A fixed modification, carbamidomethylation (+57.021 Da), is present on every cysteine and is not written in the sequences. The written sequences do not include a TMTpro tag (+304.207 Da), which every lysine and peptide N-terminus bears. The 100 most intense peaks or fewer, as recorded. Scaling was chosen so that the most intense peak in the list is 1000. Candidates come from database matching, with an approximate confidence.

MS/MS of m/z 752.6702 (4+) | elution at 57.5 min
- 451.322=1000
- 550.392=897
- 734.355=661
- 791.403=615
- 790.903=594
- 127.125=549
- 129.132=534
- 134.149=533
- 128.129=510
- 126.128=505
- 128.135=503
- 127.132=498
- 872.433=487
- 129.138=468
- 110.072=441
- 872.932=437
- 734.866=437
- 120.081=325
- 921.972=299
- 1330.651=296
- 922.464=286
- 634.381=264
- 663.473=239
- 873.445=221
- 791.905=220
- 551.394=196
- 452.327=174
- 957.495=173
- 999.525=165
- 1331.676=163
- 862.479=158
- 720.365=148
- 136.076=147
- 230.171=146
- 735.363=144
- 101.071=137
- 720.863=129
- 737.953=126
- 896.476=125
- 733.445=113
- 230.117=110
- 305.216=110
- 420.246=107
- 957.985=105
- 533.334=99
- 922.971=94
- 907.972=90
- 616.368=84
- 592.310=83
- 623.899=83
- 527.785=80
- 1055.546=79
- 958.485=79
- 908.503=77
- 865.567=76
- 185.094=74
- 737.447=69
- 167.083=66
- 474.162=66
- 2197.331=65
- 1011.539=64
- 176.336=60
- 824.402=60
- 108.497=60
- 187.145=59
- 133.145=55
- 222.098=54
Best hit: DLTFDGTFEHLYVATQTTLVK (prob. 90%)
Modifications: only the fixed ones | Chemical formula: C126[13C]14H217N27[15N]4O41 | Matched intensity: 78% | Bond coverage: 14 of 20 | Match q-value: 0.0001 | Source protein: Plexin-B1 (Plxnb1, Q8CJH3) | Precursor neutral mass: 3006.652 Da | Order not shown by the fragments: F4-D5, G6-E9, T15-Q16
Matched peaks: [(101.07, "imm(Q)"), (110.07, "imm(H)"), (120.08, "imm(F)"), (126.13, "reporter ion"), (127.13, "reporter ion"), (127.13, "reporter ion"), (128.13, "reporter ion"), (128.14, "reporter ion"), (129.13, "reporter ion"), (129.14, "reporter ion"), (133.15, "reporter ion"), (134.15, "reporter ion"), (136.08, "imm(Y)"), (230.12, "internal-TQ"), (305.22, "tag ion"), (420.25, "b1"), (451.32, "y1"), (452.33, "y1 M+1"), (533.33, "b2"), (550.39, "y2"), (551.39, "y2 M+1"), (616.37, "b3-H2O"), (623.90, "y9-H2O^2"), (634.38, "b3"), (663.47, "y3"), (734.36, "b10^2"), (790.90, "b11^2"), (791.40, "b11^2 M+1"), (791.91, "b11^2 M+2"), (865.57, "y5"), (872.43, "b12^2"), (872.93, "b12^2 M+1"), (896.48, "b5"), (921.97, "b13^2"), (957.50, "b14^2"), (1330.65, "b9")]

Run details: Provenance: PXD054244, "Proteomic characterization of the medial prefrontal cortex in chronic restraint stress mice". The sample is from Mus musculus. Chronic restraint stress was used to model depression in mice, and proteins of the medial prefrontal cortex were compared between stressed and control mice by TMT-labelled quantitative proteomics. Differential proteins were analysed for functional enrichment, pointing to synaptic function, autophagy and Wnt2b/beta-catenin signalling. Recorded for this sample: material: medial prefrontal cortex. For digestion, trypsin was used. Instrument used: Orbitrap Fusion Lumos.